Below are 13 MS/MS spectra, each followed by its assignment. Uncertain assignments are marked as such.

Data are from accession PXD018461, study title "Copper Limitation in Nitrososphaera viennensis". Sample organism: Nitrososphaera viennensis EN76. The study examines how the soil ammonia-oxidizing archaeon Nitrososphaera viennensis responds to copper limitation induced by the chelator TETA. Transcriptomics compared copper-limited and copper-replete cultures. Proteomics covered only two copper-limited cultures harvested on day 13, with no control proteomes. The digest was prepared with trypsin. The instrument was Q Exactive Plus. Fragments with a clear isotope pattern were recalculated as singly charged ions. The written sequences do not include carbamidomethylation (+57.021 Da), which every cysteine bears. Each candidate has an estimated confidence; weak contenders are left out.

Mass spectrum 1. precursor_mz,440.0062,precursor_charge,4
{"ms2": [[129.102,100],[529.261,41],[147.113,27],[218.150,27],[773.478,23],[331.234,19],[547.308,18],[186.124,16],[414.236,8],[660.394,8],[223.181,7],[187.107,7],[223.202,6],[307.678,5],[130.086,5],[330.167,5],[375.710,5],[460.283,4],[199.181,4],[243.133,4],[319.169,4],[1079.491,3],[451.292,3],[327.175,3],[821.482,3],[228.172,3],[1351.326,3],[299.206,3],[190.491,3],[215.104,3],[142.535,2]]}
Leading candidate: GKIDDLDVKILSELAK [99%]
Assignments:
mz,ion
129.102,y1-H2O
529.261,b5
147.113,y1
218.150,y2
773.478,y7
331.234,y3
547.308,y5
186.124,b2
414.236,b4
660.394,y6
187.107,int(DV-CO)
130.086,y1-NH3
330.167,int(LSE)
460.283,y4
243.133,int(EL)
451.292,y8²⁺
228.172,int(VK)
299.206,b3
215.104,int(DV)

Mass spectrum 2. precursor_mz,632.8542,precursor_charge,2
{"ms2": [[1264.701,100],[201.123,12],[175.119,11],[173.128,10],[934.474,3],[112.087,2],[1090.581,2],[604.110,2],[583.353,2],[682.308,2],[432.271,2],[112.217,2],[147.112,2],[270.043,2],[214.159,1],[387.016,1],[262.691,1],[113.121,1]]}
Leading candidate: SLIEQYVTRR [90%]
Assignments:
mz,ion
1264.701,p
201.123,b2
175.119,y1
173.128,a2
934.474,b8
112.087,Imm-R-NH3
1090.581,b9
432.271,y3

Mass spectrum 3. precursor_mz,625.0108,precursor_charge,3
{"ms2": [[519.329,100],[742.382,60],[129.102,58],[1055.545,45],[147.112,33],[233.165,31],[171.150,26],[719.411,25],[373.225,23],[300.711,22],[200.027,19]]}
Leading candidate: NLQRTEIAEVAEPFKK [90%]
Assignments:
mz,ion
519.329,y4
742.382,b6
129.102,y1-H2O
1055.545,b9
147.112,y1
719.411,y6
373.225,int(PFK)

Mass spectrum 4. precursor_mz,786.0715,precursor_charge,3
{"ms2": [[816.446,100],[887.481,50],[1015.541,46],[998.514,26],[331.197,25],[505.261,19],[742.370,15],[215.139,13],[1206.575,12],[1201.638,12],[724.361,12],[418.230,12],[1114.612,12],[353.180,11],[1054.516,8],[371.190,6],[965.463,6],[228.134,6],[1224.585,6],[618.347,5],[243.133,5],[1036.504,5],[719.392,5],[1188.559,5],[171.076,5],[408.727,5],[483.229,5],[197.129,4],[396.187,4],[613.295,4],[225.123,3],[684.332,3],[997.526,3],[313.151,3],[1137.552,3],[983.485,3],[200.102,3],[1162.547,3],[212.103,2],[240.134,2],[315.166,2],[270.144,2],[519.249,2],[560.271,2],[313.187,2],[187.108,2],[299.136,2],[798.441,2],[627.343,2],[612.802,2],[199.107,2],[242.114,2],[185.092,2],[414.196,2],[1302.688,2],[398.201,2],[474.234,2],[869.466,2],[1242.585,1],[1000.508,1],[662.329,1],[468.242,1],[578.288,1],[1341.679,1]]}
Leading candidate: ELQKQDPSGATSVQAPTISSPSK [99%]
Assignments:
mz,ion
816.446,y8
887.481,y9
1015.541,y10
998.514,y10-NH3
331.197,y3
505.261,y5
742.370,b6
215.139,a2
1201.638,y12
724.361,b6-H2O
418.230,y4
1114.612,y11
353.180,b3-H2O
1054.516,b10
371.190,b3
965.463,b9-H2O
228.134,int(VQ)
1224.585,b12-H2O
618.347,y6
243.133,b2
1036.504,b10-H2O
719.392,y7
408.727,y8²⁺
613.295,b12-NH3²⁺
225.123,b2-H2O
997.526,y10-H2O
313.151,int(PSGA)
1137.552,b11-H2O
983.485,b9
200.102,int(QA)
315.166,int(SVQ)
270.144,int(APT)
519.249,b10-NH3²⁺
313.187,y3-H2O
187.108,int(SV)
798.441,y8-H2O
627.343,b5
612.802,b12-H2O²⁺
199.107,int(PT)
242.114,int(PSG)
185.092,int(PS)
414.196,int(PSGAT)
1302.688,y13
398.201,int(QAPT)
869.466,y9-H2O
1242.585,b12
662.329,b13-H2O²⁺
578.288,b11²⁺

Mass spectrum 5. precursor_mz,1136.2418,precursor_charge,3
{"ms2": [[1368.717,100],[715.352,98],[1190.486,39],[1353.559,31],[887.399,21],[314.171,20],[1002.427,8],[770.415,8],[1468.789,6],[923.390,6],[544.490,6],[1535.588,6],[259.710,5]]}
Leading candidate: AELYMADEIFLTGTAAEIVPVTSVDGHTIGTGK [60%]
Assignments:
mz,ion
1368.717,y14
314.171,b3
770.415,y8
923.390,b8

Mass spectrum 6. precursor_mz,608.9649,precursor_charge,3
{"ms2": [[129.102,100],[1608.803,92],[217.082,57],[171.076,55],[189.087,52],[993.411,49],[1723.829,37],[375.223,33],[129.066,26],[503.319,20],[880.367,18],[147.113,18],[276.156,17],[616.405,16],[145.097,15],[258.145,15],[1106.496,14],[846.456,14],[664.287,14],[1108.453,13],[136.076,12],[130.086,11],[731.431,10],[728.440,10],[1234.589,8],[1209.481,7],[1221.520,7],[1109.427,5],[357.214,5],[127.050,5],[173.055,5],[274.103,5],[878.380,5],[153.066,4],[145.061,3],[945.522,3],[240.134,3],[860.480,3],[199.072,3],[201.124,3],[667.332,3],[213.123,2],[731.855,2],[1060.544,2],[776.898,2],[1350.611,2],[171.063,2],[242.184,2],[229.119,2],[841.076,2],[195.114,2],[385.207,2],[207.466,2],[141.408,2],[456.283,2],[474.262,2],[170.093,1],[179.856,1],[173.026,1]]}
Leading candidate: TDGGFRMDVDDIKVEK [99%]
Assignments:
mz,ion
129.102,y1-H2O
1608.803,y14
217.082,b2
189.087,a2
1723.829,y15
375.223,y3
503.319,y4
880.367,b8
147.113,y1
276.156,y2
616.405,y5
258.145,y2-H2O
846.456,y7
130.086,y1-NH3
731.431,y6
1209.481,b11
357.214,y3-H2O
173.055,int(DG)
274.103,b3
145.061,int(DG-CO)
945.522,y8
199.072,b2-H2O
201.124,int(DI-CO)
1060.544,y9
242.184,int(IK)
229.119,int(DI)
456.283,int(DIKV)

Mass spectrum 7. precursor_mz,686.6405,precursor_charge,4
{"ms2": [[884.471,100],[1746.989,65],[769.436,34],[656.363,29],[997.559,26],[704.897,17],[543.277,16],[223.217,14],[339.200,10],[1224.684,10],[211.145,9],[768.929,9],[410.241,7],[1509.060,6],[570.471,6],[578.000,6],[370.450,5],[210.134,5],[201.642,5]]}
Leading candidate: KEGEVILDIPLQAISAFRAEGFLVK [90%]
Assignments:
mz,ion
884.471,b8
1746.989,y16
769.436,b7
656.363,b6
997.559,b9
704.897,y13²⁺
543.277,b5
339.200,int(PLQ)
1224.684,y11
211.145,int(IP)
768.929,y14²⁺
410.241,int(PLQA)

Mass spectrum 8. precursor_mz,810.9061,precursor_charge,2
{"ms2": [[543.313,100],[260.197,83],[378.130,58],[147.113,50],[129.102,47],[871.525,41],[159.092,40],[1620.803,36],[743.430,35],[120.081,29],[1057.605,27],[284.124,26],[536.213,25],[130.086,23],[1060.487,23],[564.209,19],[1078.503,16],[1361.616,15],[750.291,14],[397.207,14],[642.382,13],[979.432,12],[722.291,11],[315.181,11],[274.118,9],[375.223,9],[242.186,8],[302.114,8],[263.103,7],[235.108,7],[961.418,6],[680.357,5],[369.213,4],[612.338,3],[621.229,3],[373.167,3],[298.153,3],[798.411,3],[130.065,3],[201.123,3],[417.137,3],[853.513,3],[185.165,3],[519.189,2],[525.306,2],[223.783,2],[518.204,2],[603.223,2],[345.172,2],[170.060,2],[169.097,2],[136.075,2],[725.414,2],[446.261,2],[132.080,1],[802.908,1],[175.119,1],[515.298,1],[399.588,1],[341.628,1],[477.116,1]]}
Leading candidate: FDDWWKTVPADLK [99%]
Assignments:
mz,ion
543.313,y5
260.197,y2
378.130,b3
147.113,y1
129.102,y1-H2O
871.525,y8
159.092,Imm-W
1620.803,p
743.430,y7
120.081,Imm-F
1057.605,y9
284.124,int(PAD)
536.213,a4
130.086,y1-NH3
1060.487,b8-H2O
564.209,b4
1078.503,b8
1361.616,b11
750.291,b5
397.207,int(PADL)
642.382,y6
979.432,b7
722.291,a5
315.181,int(WK)
274.118,int(DW-CO)
375.223,y3
242.186,y2-H2O
302.114,int(DW)
263.103,b2
235.108,a2
961.418,b7-H2O
369.213,int(TVPA)
373.167,int(WW)
201.123,int(TV)
417.137,int(DDW)
853.513,y8-H2O
525.306,y5-H2O
603.223,int(DDWW)
345.172,int(WW-CO)
169.097,int(PA)
725.414,y7-H2O
446.261,y4
515.298,int(WKTV)

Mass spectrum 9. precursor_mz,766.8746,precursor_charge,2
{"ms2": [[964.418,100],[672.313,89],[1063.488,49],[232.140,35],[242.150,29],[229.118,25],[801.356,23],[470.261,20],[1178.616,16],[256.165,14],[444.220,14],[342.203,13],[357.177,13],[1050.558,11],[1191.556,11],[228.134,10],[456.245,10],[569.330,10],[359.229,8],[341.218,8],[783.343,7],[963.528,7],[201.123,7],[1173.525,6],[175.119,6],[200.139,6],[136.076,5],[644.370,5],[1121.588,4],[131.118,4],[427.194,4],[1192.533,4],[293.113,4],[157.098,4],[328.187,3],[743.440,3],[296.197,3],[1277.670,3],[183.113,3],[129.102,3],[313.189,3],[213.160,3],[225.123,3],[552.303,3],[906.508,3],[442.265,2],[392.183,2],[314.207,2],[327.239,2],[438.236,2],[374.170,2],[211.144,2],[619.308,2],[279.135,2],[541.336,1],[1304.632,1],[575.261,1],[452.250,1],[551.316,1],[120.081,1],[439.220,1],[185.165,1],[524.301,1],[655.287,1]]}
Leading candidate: LDIQVYEPMPDGR [99%]
Assignments:
mz,ion
964.418,y8
672.313,y6
1063.488,y9
232.140,y2
242.150,int(IQ)
229.118,b2
801.356,y7
470.261,b4
444.220,y4
342.203,b3
357.177,int(DIQ)
1191.556,y10
228.134,int(QV)
456.245,int(DIQV)
569.330,b5
341.218,int(IQV)
783.343,y7-H2O
201.123,a2
1173.525,y10-H2O
175.119,y1
200.139,int(QV-CO)
136.076,Imm-Y
427.194,y4-NH3
293.113,int(YE)
552.303,b5-NH3
442.265,a4
392.183,int(VYE)
314.207,a3
374.170,int(VYE-H2O)
541.336,a5
1304.632,y11
575.261,y5
452.250,b4-H2O
551.316,b5-H2O
655.287,y6-NH3

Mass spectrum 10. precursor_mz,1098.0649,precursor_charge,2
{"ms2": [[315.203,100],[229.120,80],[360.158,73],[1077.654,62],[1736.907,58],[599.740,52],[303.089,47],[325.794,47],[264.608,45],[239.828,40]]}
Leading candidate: EVMVAGNVFDCIKNLTGLSK [60%]
Assignments:
mz,ion
229.120,b2
360.158,b3
1736.907,y16

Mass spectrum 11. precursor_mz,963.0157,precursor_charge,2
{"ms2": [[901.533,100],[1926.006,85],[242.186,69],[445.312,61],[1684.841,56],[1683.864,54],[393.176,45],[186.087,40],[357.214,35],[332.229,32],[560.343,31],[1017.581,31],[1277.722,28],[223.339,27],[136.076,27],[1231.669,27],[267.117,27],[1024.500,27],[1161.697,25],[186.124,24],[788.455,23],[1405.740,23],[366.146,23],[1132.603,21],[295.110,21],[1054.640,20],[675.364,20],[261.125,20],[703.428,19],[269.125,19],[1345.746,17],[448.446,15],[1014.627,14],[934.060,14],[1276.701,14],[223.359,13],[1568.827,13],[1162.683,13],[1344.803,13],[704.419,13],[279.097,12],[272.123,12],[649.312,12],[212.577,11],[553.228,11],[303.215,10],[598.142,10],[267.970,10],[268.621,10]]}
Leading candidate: LKDYEDFILLDDIGKK [99%]
Assignments:
mz,ion
901.533,y8
242.186,b2
445.312,y4
1683.864,y14
357.214,b3
332.229,y3
560.343,y5
136.076,Imm-Y
1024.500,b8
1161.697,y10
186.124,int(GK)
788.455,y7
1405.740,y12
675.364,y6
1014.627,y9
1276.701,y11
1568.827,y13
279.097,int(DY)
649.312,b5

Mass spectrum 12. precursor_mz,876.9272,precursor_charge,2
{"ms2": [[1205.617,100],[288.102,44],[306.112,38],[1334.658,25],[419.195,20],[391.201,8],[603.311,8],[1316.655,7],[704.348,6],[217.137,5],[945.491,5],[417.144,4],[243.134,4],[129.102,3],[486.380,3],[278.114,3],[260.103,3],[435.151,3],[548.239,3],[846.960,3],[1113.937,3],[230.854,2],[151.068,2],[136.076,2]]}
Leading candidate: SSMIEPYLQDENAKK [90%]
Assignments:
mz,ion
1205.617,y10
288.102,b3-H2O
306.112,b3
1334.658,y11
419.195,b4
391.201,a4
603.311,y10²⁺
1316.655,y11-H2O
945.491,y8
243.134,int(IE)
129.102,y1-H2O
278.114,a3
548.239,b5
136.076,Imm-Y

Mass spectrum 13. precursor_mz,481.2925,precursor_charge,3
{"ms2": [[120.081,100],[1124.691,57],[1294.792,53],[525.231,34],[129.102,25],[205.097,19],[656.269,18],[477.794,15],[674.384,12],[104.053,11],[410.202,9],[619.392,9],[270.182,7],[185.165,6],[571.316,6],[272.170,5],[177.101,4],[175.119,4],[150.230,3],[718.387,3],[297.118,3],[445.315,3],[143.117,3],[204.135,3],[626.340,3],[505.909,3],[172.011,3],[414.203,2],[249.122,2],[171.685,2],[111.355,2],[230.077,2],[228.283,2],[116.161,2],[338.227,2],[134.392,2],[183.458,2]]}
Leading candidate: FGLGLVIVSQRPR [99%]
Assignments:
mz,ion
120.081,Imm-F
1124.691,y10
1294.792,y12
205.097,b2
477.794,y8²⁺
619.392,y11²⁺
270.182,int(GLV)
272.170,y2
177.101,a2
175.119,y1
626.340,y5-NH3